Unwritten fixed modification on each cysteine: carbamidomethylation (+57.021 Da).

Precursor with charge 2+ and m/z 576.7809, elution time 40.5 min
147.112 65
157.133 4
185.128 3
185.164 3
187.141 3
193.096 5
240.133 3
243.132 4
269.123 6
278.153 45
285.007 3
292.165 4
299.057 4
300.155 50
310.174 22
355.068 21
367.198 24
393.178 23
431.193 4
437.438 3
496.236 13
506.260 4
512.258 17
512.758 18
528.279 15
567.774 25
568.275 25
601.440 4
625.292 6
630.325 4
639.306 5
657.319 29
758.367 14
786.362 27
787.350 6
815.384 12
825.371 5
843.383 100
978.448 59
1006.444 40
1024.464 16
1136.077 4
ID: ERLEEEGYK (0.99)
Calculated mass: 1151.5459 Da | Intensity explained: 71% | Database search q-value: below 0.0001 | Source protein: D-3-phosphoglycerate dehydrogenase (B9G79_04795, A0A1Z3N641) | Species: Bdellovibrio bacteriovorus | Observed mass: 1151.547 Da
Peak labels: b7 843.383; y1 147.112; a8 978.448; b8 1006.444; b5 657.319; b6 786.362; prec-H2O^2 isotope 568.275; prec-H2O^2 567.774; y3 367.198; y2 310.174; y8^2 isotope 512.758; y8^2 512.258; b4 528.279; a6 758.367; y4 496.236; a7 815.384; b2-NH3 269.123; b5-H2O 639.306; b7-H2O 825.371; internal LE 243.132; y2-H2O 292.165

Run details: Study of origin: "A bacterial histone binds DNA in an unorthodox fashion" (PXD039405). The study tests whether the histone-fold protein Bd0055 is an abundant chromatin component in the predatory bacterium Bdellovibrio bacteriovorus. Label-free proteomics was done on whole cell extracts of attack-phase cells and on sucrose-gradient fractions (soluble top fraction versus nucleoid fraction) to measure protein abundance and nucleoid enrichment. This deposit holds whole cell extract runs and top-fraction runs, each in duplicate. Sample conditions: organism: Bdellovibrio bacteriovorus; material: cells; extract: whole cell extract; method: Q Exactive, HCD, 120 min gradient. The proteins underwent trypsin digestion. Fragment ions were generated by HCD.